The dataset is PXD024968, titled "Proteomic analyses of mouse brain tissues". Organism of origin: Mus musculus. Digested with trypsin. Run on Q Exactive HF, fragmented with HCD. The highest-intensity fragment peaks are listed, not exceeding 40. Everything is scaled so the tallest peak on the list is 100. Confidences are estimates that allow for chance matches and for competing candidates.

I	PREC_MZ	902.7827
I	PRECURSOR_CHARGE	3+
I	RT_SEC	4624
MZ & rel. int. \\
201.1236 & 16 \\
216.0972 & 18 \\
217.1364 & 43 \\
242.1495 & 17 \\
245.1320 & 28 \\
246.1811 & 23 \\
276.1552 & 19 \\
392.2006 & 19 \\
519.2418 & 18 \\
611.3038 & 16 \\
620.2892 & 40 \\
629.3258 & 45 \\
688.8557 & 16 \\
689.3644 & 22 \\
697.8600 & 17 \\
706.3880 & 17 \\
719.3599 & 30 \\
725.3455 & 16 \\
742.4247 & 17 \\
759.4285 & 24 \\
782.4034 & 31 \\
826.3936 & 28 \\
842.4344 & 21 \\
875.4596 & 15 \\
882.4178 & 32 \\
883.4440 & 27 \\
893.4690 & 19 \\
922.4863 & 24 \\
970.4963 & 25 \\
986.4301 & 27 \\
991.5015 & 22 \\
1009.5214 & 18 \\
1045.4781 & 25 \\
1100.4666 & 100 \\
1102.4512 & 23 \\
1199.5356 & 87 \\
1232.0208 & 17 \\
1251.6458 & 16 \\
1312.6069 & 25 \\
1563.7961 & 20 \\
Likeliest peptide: TSDKTILYSVANTLVNC[Carbamidomethyl]TNSYDVK [0.90]
Backbone bonds with an ion: 11 of 23; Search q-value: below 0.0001; Source protein: Protein unc-45 homolog B (Unc45b, Q8CGY6); Organism: Mus musculus; Precursor neutral mass: 2705.326 Da; Residues whose order the peaks leave open: T1-L7, V10-T13, S20-D22, V23-K24
Annotated peaks:
* 216.0972 = NT internal
* 246.1811 = y2
* 611.3038 = y5
* 688.8557 = b13-H2O^2
* 697.8600 = b13^2
* 725.3455 = y6
* 759.4285 = b7
* 826.3936 = y7
* 922.4863 = b8
* 986.4301 = y8
* 991.5015 = b18^2
* 1009.5214 = b9
* 1100.4666 = y9
* 1199.5356 = y10